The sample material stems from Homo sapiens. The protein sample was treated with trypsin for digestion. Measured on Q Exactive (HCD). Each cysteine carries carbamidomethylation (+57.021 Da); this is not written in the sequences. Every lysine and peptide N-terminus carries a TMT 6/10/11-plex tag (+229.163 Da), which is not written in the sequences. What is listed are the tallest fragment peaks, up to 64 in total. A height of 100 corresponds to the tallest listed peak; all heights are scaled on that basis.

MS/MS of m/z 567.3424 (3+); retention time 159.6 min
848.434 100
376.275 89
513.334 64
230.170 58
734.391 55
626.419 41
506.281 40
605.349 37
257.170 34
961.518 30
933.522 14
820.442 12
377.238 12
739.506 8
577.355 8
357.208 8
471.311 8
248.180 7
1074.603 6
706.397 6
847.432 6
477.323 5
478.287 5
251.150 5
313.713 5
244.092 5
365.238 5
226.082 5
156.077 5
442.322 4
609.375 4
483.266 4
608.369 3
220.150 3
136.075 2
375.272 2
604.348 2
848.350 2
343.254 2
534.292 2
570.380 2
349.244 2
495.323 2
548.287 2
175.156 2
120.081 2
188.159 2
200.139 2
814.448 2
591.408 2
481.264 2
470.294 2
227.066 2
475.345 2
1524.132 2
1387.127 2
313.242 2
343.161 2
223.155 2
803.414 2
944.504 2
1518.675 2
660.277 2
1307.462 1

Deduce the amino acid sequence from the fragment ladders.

The precursor ion at m/z 567.3424 carries charge 3+, so its neutral mass is 1699.005 Da.

y ladder (C-terminus first), start = water + proton (19.018):
y1 376.275: +357.257 = K(+229.16)
y2 513.334: +137.059 = H
y3 626.419: +113.085 = L/I
y4 739.506: +113.087 = L/I
Difference between MH+ and the last y ion: 960.51 = a gap (residues unknown)

For the b series, read from the N-terminus and start from a proton (1.007):
b1 377.238: +376.231 = F with the terminal +229.16
b2 506.281: +129.043 = E
b3 605.349: +99.068 = V
b4 734.391: +129.042 = E
b5 848.434: +114.043 = N
b6 961.518: +113.084 = L/I
b7 1074.603: +113.085 = L/I
Last b ion to MH+ minus water: 607.40 = a gap (residues unknown)

Spectrum assigned to FEVENLILHK (calc. 1699.007 Da). The mass differences alone cannot distinguish L from I.

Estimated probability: 99%
Matched peaks: {"120.081": "F immonium", "223.155": "int LH-CO", "226.082": "int EN-H2O", "230.170": "tag ion", "244.092": "int EN", "251.150": "int LH", "257.170": "y2++", "313.713": "y3++", "343.161": "int VEN", "349.244": "a1", "376.275": "y1", "377.238": "b1", "478.287": "a2", "495.323": "y2-H2O", "506.281": "b2", "513.334": "y2", "577.355": "a3", "605.349": "b3", "626.419": "y3", "706.397": "a4", "734.391": "b4", "739.506": "y4", "820.442": "a5", "848.434": "b5", "933.522": "a6", "961.518": "b6", "1074.603": "b7"}